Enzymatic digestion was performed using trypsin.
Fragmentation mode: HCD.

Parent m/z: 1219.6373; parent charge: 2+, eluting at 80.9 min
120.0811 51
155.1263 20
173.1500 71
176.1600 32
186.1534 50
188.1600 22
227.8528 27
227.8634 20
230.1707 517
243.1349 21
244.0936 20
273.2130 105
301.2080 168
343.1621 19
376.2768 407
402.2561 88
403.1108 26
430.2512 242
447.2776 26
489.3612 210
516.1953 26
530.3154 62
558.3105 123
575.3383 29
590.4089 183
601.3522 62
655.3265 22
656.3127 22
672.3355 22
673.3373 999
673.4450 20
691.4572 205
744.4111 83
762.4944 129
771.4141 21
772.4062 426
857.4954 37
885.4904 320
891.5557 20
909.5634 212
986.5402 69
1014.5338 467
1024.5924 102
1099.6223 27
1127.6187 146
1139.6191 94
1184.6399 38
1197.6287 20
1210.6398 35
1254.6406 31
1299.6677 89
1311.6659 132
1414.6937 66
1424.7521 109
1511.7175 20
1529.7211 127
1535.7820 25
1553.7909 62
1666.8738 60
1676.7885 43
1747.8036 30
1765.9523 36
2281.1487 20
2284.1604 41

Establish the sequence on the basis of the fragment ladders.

The precursor appears at m/z 1219.6373 with charge 2+; its neutral mass is 2437.260 Da.

For the y series, read from the C-terminus and start from water plus a proton (19.018):
y1 376.2768: +357.2590 = K(+229.16)
y2 489.3612: +113.0844 = L/I
y3 590.4089: +101.0477 = T
y4 691.4572: +101.0483 = T
y5 762.4944: +71.0372 = A
y6 909.5634: +147.0690 = F
y7 1024.5924: +115.0290 = D
y8 1139.6191: +115.0267 = D
y9 1254.6406: +115.0215 = D
y10 1311.6659: +57.0253 = G
y11 1424.7521: +113.0862 = L/I
y12 1553.7909: +129.0388 = E
y13 1666.8738: +113.0829 = L/I
y14 1765.9523: +99.0785 = V
Gap from the last y ion to MH+: 672.32 = a gap (residues unknown)

b fragments, read from the N-terminus, starting with one proton (1.007):
b1 301.2080: +300.2007 = A with the terminal +229.16
b2 430.2512: +129.0432 = E
b3 558.3105: +128.0593 = Q
b4 673.3373: +115.0268 = D
b5 772.4062: +99.0689 = V
b6 885.4904: +113.0842 = L/I
b7 1014.5338: +129.0434 = E
b8 1127.6187: +113.0849 = L/I
b9 1184.6399: +57.0212 = G
b10 1299.6677: +115.0278 = D
b11 1414.6937: +115.0260 = D
b12 1529.7211: +115.0274 = D
b13 1676.7885: +147.0674 = F

The matching sequence is (+229.16)-AEQDVLELGDDDFATTLK(+229.16), which has a calculated mass of 2437.263 Da. Caveat: nothing in these steps tells L from I.

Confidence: secure
Fragment ions: 120.0811 -> immonium F, 230.1707 -> whole tag, 243.1349 -> internal-LE, 244.0936 -> internal-QD, 273.2130 -> a1, 301.2080 -> b1, 343.1621 -> internal-QDV, 376.2768 -> y1, 402.2561 -> a2, 403.1108 -> internal-GDDD, 430.2512 -> b2, 489.3612 -> y2, 530.3154 -> a3, 558.3105 -> b3, 590.4089 -> y3, 655.3265 -> b4-18, 656.3127 -> b4-17, 673.3373 -> b4, 673.4450 -> y4-18, 691.4572 -> y4, 744.4111 -> a5, 762.4944 -> y5, 772.4062 -> b5, 857.4954 -> a6, 885.4904 -> b6, 891.5557 -> y6-18, 909.5634 -> y6, 986.5402 -> a7, 1014.5338 -> b7, 1024.5924 -> y7, 1099.6223 -> a8, 1127.6187 -> b8, 1139.6191 -> y8, 1184.6399 -> b9, 1210.6398 -> precursor-18(2+), 1254.6406 -> y9, 1299.6677 -> b10, 1311.6659 -> y10, 1414.6937 -> b11, 1424.7521 -> y11, 1511.7175 -> b12-18, 1529.7211 -> b12, 1535.7820 -> y12-18, 1553.7909 -> y12, 1666.8738 -> y13, 1676.7885 -> b13, 1765.9523 -> y14